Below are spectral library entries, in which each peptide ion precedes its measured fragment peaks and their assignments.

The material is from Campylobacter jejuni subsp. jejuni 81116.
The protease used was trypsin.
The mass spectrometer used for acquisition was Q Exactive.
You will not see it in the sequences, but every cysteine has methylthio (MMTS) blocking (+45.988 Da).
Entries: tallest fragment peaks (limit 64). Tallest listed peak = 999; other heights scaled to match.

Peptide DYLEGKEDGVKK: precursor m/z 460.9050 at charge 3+
102.053 85
110.072 423
112.078 86
116.071 42
120.080 107
129.100 852 y1-H2O
130.083 498
136.075 334 immonium Y
141.073 58
147.110 341 y1
149.043 41
155.096 83
156.075 127
157.099 126
167.061 161
171.080 52
173.098 64
175.111 316
183.142 94
185.091 108
187.107 105
191.082 48
199.093 79
203.103 199
215.132 140
217.104 99
234.131 79
235.116 107
236.624 99
240.133 47
244.138 46
246.132 59
249.126 88
251.103 743 a2
259.130 73
266.125 108
275.206 67 y2
279.099 106 b2
296.160 67
300.130 71
314.654 101
329.192 72
341.030 109
359.028 999
363.177 78
404.251 67
429.091 280
430.745 103 y8++
431.307 147
442.194 47
486.262 178 y9-H2O++
495.267 83 y9++
500.242 43
505.293 184
541.314 81
550.298 101
551.810 117 y10++
586.280 51
604.368 103
675.367 94 y6
690.368 65
719.394 295
820.433 72
860.485 124 y8
Assignment confidence: firm, 99%

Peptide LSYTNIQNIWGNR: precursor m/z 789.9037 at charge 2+
102.053 62
110.072 209
119.049 54
120.081 255
129.098 297
130.076 141
136.076 999 immonium Y
147.105 162
155.101 97
159.093 97 immonium W
169.116 86
171.105 76
173.121 185
175.108 250
183.130 239
185.121 75
187.105 87
195.106 67
201.123 168 b2
211.136 95
213.100 51
217.117 81
223.107 98
226.117 151
233.134 56
237.122 57 internal YT-CO
240.129 69
244.146 204
247.112 57
251.112 75
258.137 50
265.119 93 internal YT
272.150 49
278.139 52
284.145 48
311.167 57
314.159 57
316.158 53
326.177 68
329.188 103
334.139 59
341.152 67
346.181 268 y3
356.192 48 internal NIQ
447.220 57 b4-H2O
516.243 74
532.263 330 y4
537.310 254
544.240 57
645.349 112 y5
759.390 291 y6
836.463 67
870.425 161 y7-NH3
880.445 48
887.449 564 y7
893.442 48
898.421 66
924.488 78
1000.534 260 y8
1039.463 49
1114.575 328 y9
1129.558 55
1215.624 280 y10
1378.686 79 y11
Assignment confidence: firm, 99%

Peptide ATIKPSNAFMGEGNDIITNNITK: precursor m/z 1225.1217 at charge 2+
110.072 26
120.081 39 immonium F
129.102 999 y1-H2O
136.075 17
138.055 64
145.097 34 a2
147.113 58 y1
168.065 43
173.092 60 b2
204.086 20
216.098 64 internal TN
226.119 21
240.170 25
242.186 157 internal IK
248.160 131 y2
268.166 188 b3-H2O
281.124 18 internal PSN-H2O
299.134 47 internal PSN
330.141 55 internal TNN
361.244 39 y3
370.172 91 internal PSNA
475.287 69 y4
517.241 53 internal PSNAF
589.327 88 y5
645.333 45
690.379 215 y6
783.431 51 b8
803.463 98 y7
916.543 66 y8
1018.489 73 y19++
1061.539 43 b10
1082.533 180 y20++
1120.435 68
1202.616 87 y11
1216.089 116
1388.695 164 y13
1519.736 110 y14
1533.692 58 b15
1647.758 50
1666.783 103 y15
1759.834 58
1939.901 49
2018.935 69 y19-NH3
2035.967 414 y19
Assignment confidence: firm, 99%

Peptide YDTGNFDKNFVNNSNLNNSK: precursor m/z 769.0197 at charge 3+
103.055 36
110.072 47
119.050 92
120.081 437 immonium F
127.050 17
129.102 211 y1-H2O
130.083 76
136.076 999 immonium Y
140.070 22
147.106 81
159.077 28 internal TG
191.081 16
195.049 24
202.083 50 internal NS
207.112 55
219.150 38
229.093 79 internal NN
234.138 150
239.114 28
244.151 94
251.103 244 a2
256.093 29
262.111 67
273.119 57 internal TGN
279.098 277 b2
299.108 29
316.126 38 internal NNS
331.138 62
348.188 112 y3
380.144 35 b3
427.193 21
445.203 72 y4-NH3
462.231 188 y4
526.227 31
535.217 47
543.250 52
551.212 28 b5
570.242 43
575.315 115 y5
579.252 41
587.763 119
593.252 21 b10-NH3++
672.334 36 y6-NH3
689.357 132 y6
742.328 29
759.351 75
776.387 207 y7
873.406 58 y8-NH3
890.432 163 y8
924.408 82
963.455 53 y17++
970.423 51 b17-H2O++
987.449 148 y9-NH3
1004.476 376 y9
1013.978 100 y18++
1020.417 39
1037.430 75 b9-H2O
1055.444 102 b9
1086.511 34 y10-NH3
1103.544 82 y10
1185.485 43 b10-NH3
1202.506 120 b10
1250.597 52 y11
1364.642 46 y12
Assignment confidence: firm, 99%

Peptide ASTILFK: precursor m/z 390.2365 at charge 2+
110.072 250
113.071 268
116.071 170
120.081 726 immonium F
127.074 32
129.101 839 y1-H2O
130.083 679
131.081 451 a2
136.080 109
141.076 72
143.102 130
147.111 999 y1
149.023 355
155.017 237
159.079 297 b2
161.092 60
167.054 35
170.060 568
173.128 225
175.116 350
181.081 37
185.158 85
187.143 505
189.090 102
197.125 219
199.154 155
201.122 53
204.135 98
215.139 419
217.133 85
227.151 193
231.148 26
233.164 200
238.155 136
242.113 127 b3-H2O
244.165 313
251.121 47
258.126 63
261.155 105
266.149 155
274.180 92
276.172 140 y2-H2O
284.160 254 internal STI-H2O
289.163 25
294.181 989 y2
302.170 162 internal STI
310.212 41 internal TIL-H2O
319.160 90
328.223 154 internal TIL
336.707 139
338.186 37
379.233 64
400.219 39
407.265 638 y3
418.230 50
520.349 275 y4
579.327 79
621.397 277 y5
655.376 75
672.411 64
708.429 223 y6
Assignment confidence: firm, 99%

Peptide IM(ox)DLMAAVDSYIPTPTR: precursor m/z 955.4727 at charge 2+
101.071 71
110.072 145
120.080 295
126.055 196
129.098 159
130.075 74
136.076 250 immonium Y
138.055 176
143.113 219
144.064 101
147.108 119
169.128 118
171.113 233 internal AV
175.119 135 y1
180.101 503
183.140 81
186.075 149
197.128 113 b2-CH4SO
199.142 272
204.087 151
213.137 99
217.109 112
227.146 198
229.136 96
244.127 169
261.130 264 b2
263.070 303 internal M(ox)D
270.171 319
274.099 107
284.161 115
296.192 102
312.156 128 b3-CH4SO
321.177 125
356.193 142 y3-NH3
360.158 84 internal DLM
366.156 86
373.220 165 y3
376.154 999 b3
383.246 73
404.148 74
447.191 73
461.243 175 a4
489.238 223 b4
507.203 125
512.283 71
554.294 124 y5-NH3
571.320 832 y5
578.229 83
684.413 130
732.452 102
756.394 79
847.473 95 y7
871.433 204
934.501 562 y8
1049.525 578 y9
1148.596 500 y10
1219.632 702 y11
1251.592 79
1290.670 924 y12
1400.588 76
1421.710 625 y13
1501.646 125
1534.763 119
1649.824 311 y15
Assignment confidence: firm, 99%